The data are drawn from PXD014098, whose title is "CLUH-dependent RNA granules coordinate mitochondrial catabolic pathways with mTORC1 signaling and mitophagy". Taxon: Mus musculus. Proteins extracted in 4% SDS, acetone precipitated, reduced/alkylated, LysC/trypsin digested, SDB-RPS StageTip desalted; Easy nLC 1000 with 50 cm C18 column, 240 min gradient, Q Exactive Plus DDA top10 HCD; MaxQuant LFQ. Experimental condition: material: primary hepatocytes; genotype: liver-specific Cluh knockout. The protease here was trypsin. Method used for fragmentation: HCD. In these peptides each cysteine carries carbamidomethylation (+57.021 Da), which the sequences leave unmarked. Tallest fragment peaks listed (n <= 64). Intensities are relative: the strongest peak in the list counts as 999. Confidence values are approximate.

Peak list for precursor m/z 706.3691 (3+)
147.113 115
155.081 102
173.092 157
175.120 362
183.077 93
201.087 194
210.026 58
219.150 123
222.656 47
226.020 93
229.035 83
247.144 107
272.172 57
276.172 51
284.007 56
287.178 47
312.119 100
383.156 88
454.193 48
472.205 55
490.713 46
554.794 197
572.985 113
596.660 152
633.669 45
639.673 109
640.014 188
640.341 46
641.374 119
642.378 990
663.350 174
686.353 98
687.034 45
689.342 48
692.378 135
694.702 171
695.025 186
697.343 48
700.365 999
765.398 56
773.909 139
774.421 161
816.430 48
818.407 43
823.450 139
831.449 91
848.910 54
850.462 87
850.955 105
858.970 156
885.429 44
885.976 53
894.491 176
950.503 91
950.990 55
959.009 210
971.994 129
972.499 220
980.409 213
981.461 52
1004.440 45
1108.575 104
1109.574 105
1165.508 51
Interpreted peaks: {"y1 +R": 175.120, "y3 2+ +LR": 222.656, "y4 2+ +E": 287.178, "y12 2+": 823.450, "y13 2+ +A": 858.970, "y14 2+ +A": 894.491, "y14 3+": 596.660, "y15 2+ +E": 959.009, "y15 3+": 639.673, "b2 +EA": 201.087, "b5 +EAA": 472.205, "b16 2+": 971.994, "y6-H2O": 831.449, "y11-NH3 2+": 765.398, "y13-NH3 2+": 850.462, "y14-NH3 2+": 885.976, "y15-NH3 2+": 950.503, "b2-H2O": 183.077, "b3-H2O": 312.119, "b4-H2O": 383.156, "b5-H2O": 454.193, "b15-NH3 2+": 885.429, "a2": 173.092, "precursor-H2O 3+": 700.365, "b16 2+ isotope": 972.499}
Call: EAEAAVYHRQLFEELRR
Reliability: almost certain, 99%
PTMs: none; Calculated monoisotopic mass: 2116.0814 Da; Precursor mass error: +1.9 ppm; Share of listed intensity explained: 46%; Measured neutral mass: 2116.085 Da; Order not shown by the fragments: E1-A2, V6-E13, L15-R16